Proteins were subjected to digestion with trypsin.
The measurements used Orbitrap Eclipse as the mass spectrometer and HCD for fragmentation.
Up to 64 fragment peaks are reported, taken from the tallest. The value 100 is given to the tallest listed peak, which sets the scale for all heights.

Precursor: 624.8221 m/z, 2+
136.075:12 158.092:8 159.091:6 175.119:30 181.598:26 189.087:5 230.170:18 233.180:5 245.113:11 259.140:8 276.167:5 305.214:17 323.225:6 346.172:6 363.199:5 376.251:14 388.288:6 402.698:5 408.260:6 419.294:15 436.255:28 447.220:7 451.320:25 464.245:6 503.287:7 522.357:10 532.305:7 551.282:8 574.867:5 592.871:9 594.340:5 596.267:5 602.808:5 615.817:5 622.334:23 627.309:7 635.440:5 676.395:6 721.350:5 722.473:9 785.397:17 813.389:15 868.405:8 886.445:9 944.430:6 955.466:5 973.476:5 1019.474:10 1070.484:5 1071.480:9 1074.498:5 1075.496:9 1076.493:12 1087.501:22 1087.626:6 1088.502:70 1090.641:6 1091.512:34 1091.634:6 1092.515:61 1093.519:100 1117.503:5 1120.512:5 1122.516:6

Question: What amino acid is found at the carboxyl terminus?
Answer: Arginine, i.e. R.

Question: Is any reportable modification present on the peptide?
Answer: Yes. Present: a TMTpro tag on the N-terminus.

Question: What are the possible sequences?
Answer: (tmtpro)-MWYTSTR, very strong, 99%

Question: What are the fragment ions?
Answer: 136.08 (immonium Y), 158.09 (y1-NH3+), 159.09 (immonium W), 175.12 (y1+), 259.14 (y2-NH3+), 276.17 (y2+), 305.21 (intact tag), 346.17 (y3-NH3+), 363.20 (y3+), 408.26 (a1+), 436.26 (b1+), 447.22 (y4-NH3+), 464.25 (y4+), 594.34 (a2+), 615.82 (precursor-H2O++), 622.33 (b2+), 627.31 (y5+), 785.40 (b3+), 813.39 (y6+), 886.45 (b4+), 955.47 (b5-H2O+), 973.48 (b5+)